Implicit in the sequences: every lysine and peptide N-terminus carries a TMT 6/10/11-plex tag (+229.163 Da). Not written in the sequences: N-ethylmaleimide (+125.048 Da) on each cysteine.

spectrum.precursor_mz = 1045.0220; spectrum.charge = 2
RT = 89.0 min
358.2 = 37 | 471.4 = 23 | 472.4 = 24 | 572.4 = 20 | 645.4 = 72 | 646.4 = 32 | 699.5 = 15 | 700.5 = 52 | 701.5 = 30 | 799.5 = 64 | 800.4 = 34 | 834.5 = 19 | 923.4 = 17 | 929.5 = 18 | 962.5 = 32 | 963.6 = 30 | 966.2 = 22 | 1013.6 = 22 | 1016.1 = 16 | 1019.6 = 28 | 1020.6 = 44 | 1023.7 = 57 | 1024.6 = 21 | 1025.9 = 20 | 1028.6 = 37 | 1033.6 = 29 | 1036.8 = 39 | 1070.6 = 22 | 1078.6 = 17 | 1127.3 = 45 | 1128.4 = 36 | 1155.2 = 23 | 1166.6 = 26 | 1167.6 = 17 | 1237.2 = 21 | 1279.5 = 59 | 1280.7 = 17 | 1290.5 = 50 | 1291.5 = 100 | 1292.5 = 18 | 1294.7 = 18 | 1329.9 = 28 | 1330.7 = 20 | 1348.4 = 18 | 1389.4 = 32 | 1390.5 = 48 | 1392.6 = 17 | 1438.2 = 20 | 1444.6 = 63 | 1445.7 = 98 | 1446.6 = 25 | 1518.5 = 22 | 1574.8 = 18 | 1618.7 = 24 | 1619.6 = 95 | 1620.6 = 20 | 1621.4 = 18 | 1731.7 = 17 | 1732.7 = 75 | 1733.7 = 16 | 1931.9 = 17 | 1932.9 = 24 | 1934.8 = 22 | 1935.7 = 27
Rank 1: QITQVYGFYDECLR 99%
Modified residues: only the fixed ones; Molecular formula: C92[13C]4H142N21[15N]O28S; Calculated monoisotopic mass: 2088.0189 Da; Backbone bonds with an ion: 10 of 13
Explained peaks:
358.2 b1
471.4 b2
572.4 b3
645.4 y4
646.4 y4 iso1
700.5 b4
701.5 b4 iso1
799.5 b5
800.4 b5 iso1
923.4 y6
962.5 b6
1019.6 b7
1070.6 y7
1127.3 y8
1128.4 y8 iso1
1166.6 b8
1167.6 b8 iso1
1290.5 y9
1329.9 b9
1389.4 y10
1444.6 b10
1618.7 y12
1731.7 y13

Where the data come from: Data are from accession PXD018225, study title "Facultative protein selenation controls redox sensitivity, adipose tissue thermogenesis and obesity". Taxonomy: Mus musculus. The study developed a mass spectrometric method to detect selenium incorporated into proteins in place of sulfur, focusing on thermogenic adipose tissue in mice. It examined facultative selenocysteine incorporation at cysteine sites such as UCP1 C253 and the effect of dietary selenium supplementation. The proteins were cleaved with trypsin. Instrument and fragmentation method: LTQ Orbitrap Velos, CID. The fragment scans are low resolution (about ±0.5 m/z).